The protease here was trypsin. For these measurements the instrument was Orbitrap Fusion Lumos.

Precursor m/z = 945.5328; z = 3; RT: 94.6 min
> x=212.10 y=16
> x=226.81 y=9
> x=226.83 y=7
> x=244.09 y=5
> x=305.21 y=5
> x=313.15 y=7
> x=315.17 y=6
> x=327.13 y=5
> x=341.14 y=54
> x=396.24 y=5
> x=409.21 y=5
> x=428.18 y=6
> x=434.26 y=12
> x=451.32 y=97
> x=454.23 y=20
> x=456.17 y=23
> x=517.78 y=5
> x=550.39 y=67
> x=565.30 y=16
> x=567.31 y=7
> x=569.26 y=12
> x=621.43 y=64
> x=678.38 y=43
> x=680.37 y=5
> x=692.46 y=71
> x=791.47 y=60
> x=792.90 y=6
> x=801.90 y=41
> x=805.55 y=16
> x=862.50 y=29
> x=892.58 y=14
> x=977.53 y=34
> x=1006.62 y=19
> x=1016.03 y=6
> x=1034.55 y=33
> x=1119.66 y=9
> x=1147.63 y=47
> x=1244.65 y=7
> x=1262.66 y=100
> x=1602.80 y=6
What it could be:
1. [+304.2071]-EMLIADGIDPNELLNSLAAVK[+304.2071] (99%)
Modifications: a TMTpro tag on the N-terminus and a TMTpro tag on K21
Precursor mass error: +0.3 ppm
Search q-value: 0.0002
Precursor neutral mass: 2833.577 Da
Peak identities: 451.32 (y1); 550.39 (y2); 621.43 (y3); 692.46 (y4); 805.55 (y5); 892.58 (y6); 1006.62 (y7); 434.26 (b1); 565.30 (b2); 678.38 (b3); 791.47 (b4); 862.50 (b5); 977.53 (b6); 1034.55 (b7); 1147.63 (b8); 1262.66 (b9); 1602.80 (b12); 1244.65 (b9-H2O); 212.10 (PN internal); 244.09 (NE internal); 315.17 (LNS internal); 327.13 (DPN internal); 341.14 (PNE internal); 454.23 (PNEL internal); 456.17 (DPNE internal); 567.31 (PNELL internal); 305.21 (cleaved tag)